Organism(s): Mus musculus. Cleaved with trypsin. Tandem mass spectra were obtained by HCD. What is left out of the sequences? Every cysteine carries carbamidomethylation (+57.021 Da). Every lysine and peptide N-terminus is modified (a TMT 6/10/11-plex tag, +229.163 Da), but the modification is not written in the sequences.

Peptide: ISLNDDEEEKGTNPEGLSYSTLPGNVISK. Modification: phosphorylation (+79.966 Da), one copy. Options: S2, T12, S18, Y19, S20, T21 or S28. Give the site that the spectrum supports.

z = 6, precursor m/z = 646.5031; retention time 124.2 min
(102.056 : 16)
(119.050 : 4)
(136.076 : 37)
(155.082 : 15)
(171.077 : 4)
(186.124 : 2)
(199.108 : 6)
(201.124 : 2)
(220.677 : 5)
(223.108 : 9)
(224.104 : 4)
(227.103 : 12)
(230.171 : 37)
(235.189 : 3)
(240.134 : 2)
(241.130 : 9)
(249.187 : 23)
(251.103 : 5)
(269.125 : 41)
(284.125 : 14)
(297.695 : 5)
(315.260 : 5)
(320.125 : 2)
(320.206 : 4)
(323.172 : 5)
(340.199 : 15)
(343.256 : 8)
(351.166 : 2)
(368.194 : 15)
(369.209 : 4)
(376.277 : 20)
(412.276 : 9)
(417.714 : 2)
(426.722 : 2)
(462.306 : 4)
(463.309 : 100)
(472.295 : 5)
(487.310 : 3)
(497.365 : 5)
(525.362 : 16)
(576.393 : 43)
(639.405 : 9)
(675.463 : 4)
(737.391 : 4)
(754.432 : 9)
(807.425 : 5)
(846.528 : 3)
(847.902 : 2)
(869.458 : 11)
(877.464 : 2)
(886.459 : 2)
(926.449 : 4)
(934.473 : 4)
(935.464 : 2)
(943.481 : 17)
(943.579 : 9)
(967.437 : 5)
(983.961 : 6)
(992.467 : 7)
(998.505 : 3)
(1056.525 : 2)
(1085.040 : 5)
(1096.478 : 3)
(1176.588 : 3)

The assignment to S2 agrees with b6 at 967.437 and b7 at 1096.478, while the assignment to T12 does not. Take b6 at 967.437, b13²⁺ at 992.467 and b7 at 1096.478: this evidence fits S2 and not S18. The fragment evidence, b6 at 967.437, b13²⁺ at 992.467 and b7 at 1096.478, agrees with S2 but not with Y19. Modification site S2, peptide IS(+79.97)LNDDEEEKGTNPEGLSYSTLPGNVISK.

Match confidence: almost certain, 99%
Annotation: y2 (463.309), y3 (576.393), int PGN (269.125), cleaved tag (230.171), imm Y (136.076), y1 (376.277), b13-H3PO4²⁺ (943.481), b3-H3PO4 (525.362), imm E (102.056), int PGNV (368.194), int PG (155.082), int PEG (284.125), int PE (227.103), b6-H3PO4 (869.458), b5-H3PO4 (754.432), b4-H3PO4 (639.405), int SY-CO (223.108), y7 (943.579), b2-H3PO4 (412.276), b1 (343.256), b13²⁺ (992.467), int PE-CO (199.108), b13-NH3²⁺ (983.961), b16-H3PO4²⁺ (1085.040), y7²⁺ (472.295), b10-H3PO4²⁺ (807.425), int SY (251.103), b6 (967.437), a1 (315.260), y4 (675.463), b12-H2O²⁺ (926.449), int EK (487.310), b7 (1096.478), y6 (846.528), b7-H3PO4 (998.505), b12-H3PO4²⁺ (886.459), int LS (201.124), b10-NH3²⁺ (847.902), b15-H3PO4²⁺ (1056.525)